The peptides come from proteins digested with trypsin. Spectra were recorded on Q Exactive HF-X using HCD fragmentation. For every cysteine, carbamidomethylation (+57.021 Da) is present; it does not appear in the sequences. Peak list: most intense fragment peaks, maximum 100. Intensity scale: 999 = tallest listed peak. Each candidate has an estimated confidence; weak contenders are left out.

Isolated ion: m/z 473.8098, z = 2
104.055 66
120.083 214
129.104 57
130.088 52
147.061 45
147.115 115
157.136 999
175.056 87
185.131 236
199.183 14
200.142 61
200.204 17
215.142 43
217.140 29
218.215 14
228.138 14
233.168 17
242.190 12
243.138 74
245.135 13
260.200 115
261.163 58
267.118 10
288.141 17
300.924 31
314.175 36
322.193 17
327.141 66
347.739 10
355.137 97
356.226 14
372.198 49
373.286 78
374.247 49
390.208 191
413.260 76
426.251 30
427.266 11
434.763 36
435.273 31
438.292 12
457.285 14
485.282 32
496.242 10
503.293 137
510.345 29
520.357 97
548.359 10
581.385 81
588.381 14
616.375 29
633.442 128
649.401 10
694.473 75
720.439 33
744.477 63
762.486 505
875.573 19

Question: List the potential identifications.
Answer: AIELFLIK
Confidence: high, 99%

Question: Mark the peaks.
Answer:
F immonium	120.08
y1-H2O+	129.10
y1-NH3+	130.09
y1+	147.12
a2+	157.14
b2+	185.13
internal IE-CO	215.14
internal LF-CO	233.17
y2-H2O+	242.19
internal IE	243.14
y2+	260.20
internal LF	261.16
b3+	314.18
internal IEL	356.23
internal ELF-H2O	372.20
y3+	373.29
internal LFL	374.25
internal ELF	390.21
y7++	438.29
internal IELF	503.29
y4+	520.36
y5+	633.44
y6-H2O+	744.48
y6+	762.49
y7+	875.57

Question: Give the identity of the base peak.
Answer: At m/z 157.136: a2+, corresponding to the first 2 residues (AI), charge 1+, minus CO.

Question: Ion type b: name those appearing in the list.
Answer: b2 and b3.